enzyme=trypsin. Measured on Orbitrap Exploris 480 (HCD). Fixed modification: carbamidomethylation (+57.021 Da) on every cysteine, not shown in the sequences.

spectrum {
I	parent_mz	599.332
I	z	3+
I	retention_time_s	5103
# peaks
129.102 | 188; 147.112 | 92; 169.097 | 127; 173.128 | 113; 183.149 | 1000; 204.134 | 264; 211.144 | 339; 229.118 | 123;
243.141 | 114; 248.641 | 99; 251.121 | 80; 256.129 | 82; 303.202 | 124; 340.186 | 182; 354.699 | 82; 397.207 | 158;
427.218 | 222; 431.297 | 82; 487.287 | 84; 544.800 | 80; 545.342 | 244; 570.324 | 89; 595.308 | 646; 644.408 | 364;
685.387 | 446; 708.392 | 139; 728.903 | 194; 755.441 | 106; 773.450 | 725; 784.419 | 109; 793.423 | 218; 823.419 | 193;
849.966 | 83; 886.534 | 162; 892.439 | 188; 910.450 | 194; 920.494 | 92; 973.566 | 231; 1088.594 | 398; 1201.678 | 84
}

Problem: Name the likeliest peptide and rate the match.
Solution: PIESPAIDSIEVNKVGK (0.99)

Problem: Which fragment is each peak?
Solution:
147.112: y1+
204.134: y2+
303.202: y3+
431.297: y4+
545.342: y5+
644.408: y6+
773.450: y7+
886.534: y8+
973.566: y9+
487.287: y9++
1088.594: y10+
544.800: y10++
1201.678: y11+
685.387: y13++
728.903: y14++
793.423: y15++
849.966: y16++
211.144: b2+
340.186: b3+
427.218: b4+
595.308: b6+
708.392: b7+
823.419: b8+
910.450: b9+
129.102: y1-H2O+
755.441: y7-H2O+
784.419: y15-H2O++
892.439: b9-H2O+
183.149: a2+
169.097: internal PA
229.118: internal ID
256.129: internal SPA
397.207: internal PAID

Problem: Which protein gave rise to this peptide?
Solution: Large ribosomal subunit protein bL19 (rplS, Q8A4V8, Bacteroides thetaiotaomicron), residues 75 to 91 (not unique: other genes encoding it, 2).

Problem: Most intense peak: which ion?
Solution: m/z 183.149 corresponds to a2+, i.e. the first 2 residues (PI), charge 1+, minus CO.

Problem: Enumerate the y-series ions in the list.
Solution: y1, y2, y3, y4, y5, y6, y7, y8, y9, y10, y11, y13, y14, y15 and y16.

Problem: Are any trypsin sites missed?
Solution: 1 missed, following K14.